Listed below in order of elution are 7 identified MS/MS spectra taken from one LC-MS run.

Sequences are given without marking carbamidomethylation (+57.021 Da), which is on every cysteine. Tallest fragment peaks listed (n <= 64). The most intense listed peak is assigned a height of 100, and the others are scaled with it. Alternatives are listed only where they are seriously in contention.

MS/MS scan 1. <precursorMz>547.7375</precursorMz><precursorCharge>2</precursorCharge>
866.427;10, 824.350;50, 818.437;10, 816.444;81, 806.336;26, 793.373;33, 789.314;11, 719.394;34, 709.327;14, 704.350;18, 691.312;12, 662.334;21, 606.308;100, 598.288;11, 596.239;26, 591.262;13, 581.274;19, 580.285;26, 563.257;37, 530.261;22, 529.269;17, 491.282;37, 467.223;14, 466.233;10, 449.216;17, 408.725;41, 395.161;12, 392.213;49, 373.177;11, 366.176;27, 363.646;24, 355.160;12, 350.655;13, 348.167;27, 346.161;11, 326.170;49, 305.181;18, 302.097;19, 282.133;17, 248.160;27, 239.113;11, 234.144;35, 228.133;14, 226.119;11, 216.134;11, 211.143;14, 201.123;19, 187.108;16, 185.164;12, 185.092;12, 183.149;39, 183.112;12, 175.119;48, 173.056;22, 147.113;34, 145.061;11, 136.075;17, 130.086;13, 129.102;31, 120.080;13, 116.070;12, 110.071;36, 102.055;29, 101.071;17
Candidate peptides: {"DGEMDDAITK": "probable, 90%"}
Marked peaks: 102.06: Imm-E; 129.10: y1-H2O; 130.09: y1-NH3; 145.06: a2; 147.11: y1; 173.06: b2; 248.16: y2; 302.10: b3; 662.33: y6; 793.37: y7

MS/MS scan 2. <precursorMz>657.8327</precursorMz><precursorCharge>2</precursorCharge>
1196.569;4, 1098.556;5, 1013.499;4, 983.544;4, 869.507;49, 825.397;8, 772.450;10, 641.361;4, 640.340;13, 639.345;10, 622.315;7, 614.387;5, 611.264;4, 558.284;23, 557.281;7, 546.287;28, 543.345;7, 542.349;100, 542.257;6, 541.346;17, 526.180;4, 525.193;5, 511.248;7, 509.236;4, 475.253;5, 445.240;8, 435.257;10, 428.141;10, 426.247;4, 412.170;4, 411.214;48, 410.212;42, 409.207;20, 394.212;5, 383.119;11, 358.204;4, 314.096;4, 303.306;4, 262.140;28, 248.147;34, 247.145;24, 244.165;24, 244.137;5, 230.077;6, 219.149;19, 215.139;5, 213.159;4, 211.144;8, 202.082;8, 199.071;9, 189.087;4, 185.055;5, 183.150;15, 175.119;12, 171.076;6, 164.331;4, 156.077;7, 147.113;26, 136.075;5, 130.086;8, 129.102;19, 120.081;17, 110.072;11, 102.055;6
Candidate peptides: {"ESDNPILTSNPK": "secure, 99%"}
Marked peaks: 102.06: a1; 129.10: y1-H2O; 130.09: y1-NH3; 147.11: y1; 189.09: a2; 199.07: b2-H2O; 244.17: y2; 314.10: b3-H2O; 358.20: y3; 428.14: b4-H2O; 435.26: y8++; 445.24: y4; 525.19: b5-H2O; 526.18: b5-NH3; 546.29: y5; 641.36: y6-H2O; 772.45: y7; 869.51: y8; 983.54: y9

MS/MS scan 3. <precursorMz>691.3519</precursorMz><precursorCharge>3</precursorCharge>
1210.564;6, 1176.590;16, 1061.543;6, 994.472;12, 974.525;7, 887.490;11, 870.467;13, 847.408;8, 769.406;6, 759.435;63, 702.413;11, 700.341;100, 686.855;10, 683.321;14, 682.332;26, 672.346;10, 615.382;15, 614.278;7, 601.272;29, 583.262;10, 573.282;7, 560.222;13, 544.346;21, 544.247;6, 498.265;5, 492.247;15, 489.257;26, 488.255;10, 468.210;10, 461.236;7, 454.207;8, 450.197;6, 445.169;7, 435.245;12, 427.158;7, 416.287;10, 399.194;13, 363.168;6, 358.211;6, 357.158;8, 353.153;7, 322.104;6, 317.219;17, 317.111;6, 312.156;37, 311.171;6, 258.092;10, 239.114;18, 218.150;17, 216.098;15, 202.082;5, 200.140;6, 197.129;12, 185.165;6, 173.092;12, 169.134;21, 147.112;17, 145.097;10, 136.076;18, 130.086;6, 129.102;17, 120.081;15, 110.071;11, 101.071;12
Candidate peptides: {"THNTFVPVDSSQGSAGAVVAK": "secure, 99%"}
Marked peaks: 101.07: Imm-Q; 110.07: Imm-H; 120.08: Imm-F; 129.10: y1-H2O; 130.09: y1-NH3; 147.11: y1; 169.13: internal VP-CO; 197.13: internal VP; 200.14: y2-H2O; 216.10: internal NT; 218.15: y2; 239.11: b2; 312.16: internal PVD; 317.22: y3; 353.15: b3; 363.17: internal NTF; 399.19: b7++; 416.29: y4; 435.25: y10-H2O++; 454.21: b4; 544.35: y6; 583.26: b5-H2O; 601.27: b5; 614.28: internal PVDSSQ; 615.38: y7; 672.35: a6; 682.33: b6-H2O; 683.32: b6-NH3; 686.86: y15++; 700.34: b6; 702.41: y8; 759.44: y9; 870.47: y10-NH3; 887.49: y10; 974.53: y11; 994.47: b9-NH3; 1176.59: y13

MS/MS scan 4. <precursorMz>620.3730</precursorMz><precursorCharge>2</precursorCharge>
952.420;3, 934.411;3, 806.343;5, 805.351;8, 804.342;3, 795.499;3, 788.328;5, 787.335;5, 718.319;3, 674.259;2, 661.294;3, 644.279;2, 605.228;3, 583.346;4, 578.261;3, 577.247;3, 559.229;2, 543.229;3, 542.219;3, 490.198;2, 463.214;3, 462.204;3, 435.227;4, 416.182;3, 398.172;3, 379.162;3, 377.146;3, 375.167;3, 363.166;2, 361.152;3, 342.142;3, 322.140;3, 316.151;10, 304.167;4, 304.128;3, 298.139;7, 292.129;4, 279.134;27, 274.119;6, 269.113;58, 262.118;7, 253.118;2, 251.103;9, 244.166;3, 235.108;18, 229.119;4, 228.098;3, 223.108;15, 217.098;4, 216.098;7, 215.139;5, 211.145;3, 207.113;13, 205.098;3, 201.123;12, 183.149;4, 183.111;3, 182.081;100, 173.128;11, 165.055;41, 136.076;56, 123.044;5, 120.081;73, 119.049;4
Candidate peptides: {"AYPILVPEIPK": "probable, 90%"}
Marked peaks: 136.08: Imm-Y; 207.11: a2; 217.10: b2-H2O; 235.11: b2; 244.17: y2; 304.17: a3; 583.35: y5; 795.50: y7

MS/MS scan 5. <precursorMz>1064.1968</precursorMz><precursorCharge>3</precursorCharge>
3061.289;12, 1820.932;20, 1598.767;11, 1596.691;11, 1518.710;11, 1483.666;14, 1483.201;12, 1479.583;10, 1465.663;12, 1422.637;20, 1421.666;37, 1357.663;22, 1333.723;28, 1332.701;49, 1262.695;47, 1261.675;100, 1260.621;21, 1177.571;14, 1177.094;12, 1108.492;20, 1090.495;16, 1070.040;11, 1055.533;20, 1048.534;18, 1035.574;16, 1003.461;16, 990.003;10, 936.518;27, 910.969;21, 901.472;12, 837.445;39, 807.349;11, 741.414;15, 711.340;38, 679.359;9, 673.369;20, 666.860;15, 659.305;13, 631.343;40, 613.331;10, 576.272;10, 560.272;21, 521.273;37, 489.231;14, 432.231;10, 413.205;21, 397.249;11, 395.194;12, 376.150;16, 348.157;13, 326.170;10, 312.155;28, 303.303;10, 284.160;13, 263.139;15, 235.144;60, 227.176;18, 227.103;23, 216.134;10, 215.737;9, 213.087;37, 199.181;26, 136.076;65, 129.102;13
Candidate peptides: {"YVPDVTYTLCGTPDYIAPEVVSTKPYNK": "probable, 90%"}
Marked peaks: 129.10: y1-H2O; 136.08: Imm-Y; 235.14: a2; 263.14: b2; 312.16: internal VPD; 326.17: internal PEV; 376.15: internal PDY; 413.21: internal PDVT; 489.23: internal PDYI; 521.27: y4; 560.27: internal PDYIA; 631.34: y11++; 666.86: y12++; 837.45: y7; 910.97: y16++; 936.52: y8; 990.00: y18++; 1035.57: y9; 1070.04: y19++; 1177.09: y21++; 1261.68: y11; 1332.70: y12; 1820.93: y16

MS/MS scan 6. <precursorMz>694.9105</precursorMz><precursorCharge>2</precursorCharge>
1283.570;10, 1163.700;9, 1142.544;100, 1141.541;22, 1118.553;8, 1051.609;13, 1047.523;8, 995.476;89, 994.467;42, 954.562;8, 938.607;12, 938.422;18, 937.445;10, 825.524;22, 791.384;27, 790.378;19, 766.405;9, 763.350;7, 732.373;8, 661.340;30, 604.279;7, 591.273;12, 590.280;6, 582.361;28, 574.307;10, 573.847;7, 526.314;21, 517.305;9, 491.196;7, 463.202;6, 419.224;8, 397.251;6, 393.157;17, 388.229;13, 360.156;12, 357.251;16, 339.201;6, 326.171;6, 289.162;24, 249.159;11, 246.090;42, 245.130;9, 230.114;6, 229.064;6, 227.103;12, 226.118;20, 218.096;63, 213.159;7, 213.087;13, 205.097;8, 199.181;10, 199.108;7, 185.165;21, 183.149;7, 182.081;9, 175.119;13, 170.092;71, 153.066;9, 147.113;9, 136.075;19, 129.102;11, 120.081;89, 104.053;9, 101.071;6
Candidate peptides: {"[Gln->pyro-Glu]-QLLPETTIIHLK": "probable, 90%"}
Marked peaks: 101.07: Imm-Q; 129.10: y1-H2O; 147.11: y1; 397.25: y3; 517.31: y9-H2O++; 526.31: y9++; 573.85: y10-H2O++; 766.41: b7; 825.52: y7; 954.56: y8; 1051.61: y9

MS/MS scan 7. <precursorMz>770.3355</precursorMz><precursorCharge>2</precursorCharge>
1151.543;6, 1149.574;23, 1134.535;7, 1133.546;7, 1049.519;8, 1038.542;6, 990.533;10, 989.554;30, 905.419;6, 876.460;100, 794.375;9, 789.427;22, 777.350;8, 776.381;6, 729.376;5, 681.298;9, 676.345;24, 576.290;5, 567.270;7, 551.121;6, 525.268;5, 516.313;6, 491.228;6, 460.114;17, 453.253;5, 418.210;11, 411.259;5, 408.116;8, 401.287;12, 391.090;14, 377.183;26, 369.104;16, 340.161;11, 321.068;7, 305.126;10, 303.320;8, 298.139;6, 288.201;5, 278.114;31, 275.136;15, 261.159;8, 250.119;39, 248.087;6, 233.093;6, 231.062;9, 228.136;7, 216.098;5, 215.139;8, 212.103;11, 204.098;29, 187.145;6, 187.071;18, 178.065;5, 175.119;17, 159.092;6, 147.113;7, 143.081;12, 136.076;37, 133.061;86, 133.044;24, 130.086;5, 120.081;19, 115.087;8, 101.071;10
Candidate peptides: {"DDCCISLCDLLR": "secure, 99%"}
Marked peaks: 133.04: Imm-C(cam); 175.12: y1; 231.06: b2; 288.20: y2; 391.09: b3; 401.29: y3; 516.31: y4; 551.12: b4; 676.35: y5; 789.43: y6; 876.46: y7; 989.55: y8; 1149.57: y9

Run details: Enzyme: trypsin. Precursors were fragmented using HCD.